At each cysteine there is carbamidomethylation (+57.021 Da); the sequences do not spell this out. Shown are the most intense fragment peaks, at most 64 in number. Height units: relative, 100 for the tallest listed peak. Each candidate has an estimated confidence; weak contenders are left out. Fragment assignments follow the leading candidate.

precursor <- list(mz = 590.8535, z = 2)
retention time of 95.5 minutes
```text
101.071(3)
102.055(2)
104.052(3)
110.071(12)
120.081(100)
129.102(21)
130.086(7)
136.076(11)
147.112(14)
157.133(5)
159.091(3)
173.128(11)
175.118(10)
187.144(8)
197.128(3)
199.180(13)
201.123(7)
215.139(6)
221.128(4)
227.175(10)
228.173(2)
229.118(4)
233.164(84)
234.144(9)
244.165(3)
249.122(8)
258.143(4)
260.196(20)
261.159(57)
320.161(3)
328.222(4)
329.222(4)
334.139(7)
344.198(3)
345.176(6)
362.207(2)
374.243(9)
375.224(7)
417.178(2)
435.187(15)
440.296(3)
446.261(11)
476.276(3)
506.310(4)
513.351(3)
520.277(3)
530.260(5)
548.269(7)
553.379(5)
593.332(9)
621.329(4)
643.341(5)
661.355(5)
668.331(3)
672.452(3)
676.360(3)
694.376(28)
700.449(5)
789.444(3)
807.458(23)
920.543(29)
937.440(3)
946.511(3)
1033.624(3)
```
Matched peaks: 120.081 is F immonium, 233.164 is a2, 261.159 is b2, 920.543 is y8, 694.376 is y6, 807.458 is y7, 129.102 is y1-18, 260.196 is y2, 435.187 is int TFAD, 147.112 is y1, 199.180 is int LL-28, 446.261 is y4, 227.175 is int LL, 593.332 is y5, 374.243 is b3, 187.144 is int LT-28, 249.122 is int TF, 201.123 is int DL-28, 375.224 is y3, 334.139 is int FAD, 130.086 is y1-17, 215.139 is int LT, 221.128 is int TF-28, 328.222 is int LLT, 229.118 is int DL, 320.161 is int TFA, 676.360 is y6-18, 197.128 is int LT-18, 344.198 is int LTF-18, 789.444 is y7-18, 1033.624 is y9, 362.207 is int LTF
ID: FLLLTFADLK - high, 99%
Modified residues: none; Formula: C59H93N11O14; Theoretical neutral mass: 1179.6903 Da; Precursor error: +1.8 ppm; Intensity explained: 78%; Bonds covered: 9 of 9; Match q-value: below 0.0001; Neutral mass: 1179.692 Da; Order not fixed by the main ion series: none

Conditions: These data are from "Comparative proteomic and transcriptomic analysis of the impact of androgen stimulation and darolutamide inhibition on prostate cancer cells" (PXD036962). The analysed material came from Homo sapiens. Experimental condition: strain: VCaP; material: prostate cancer cell line. Digestion enzyme: trypsin. Setup: Q Exactive Plus, HCD.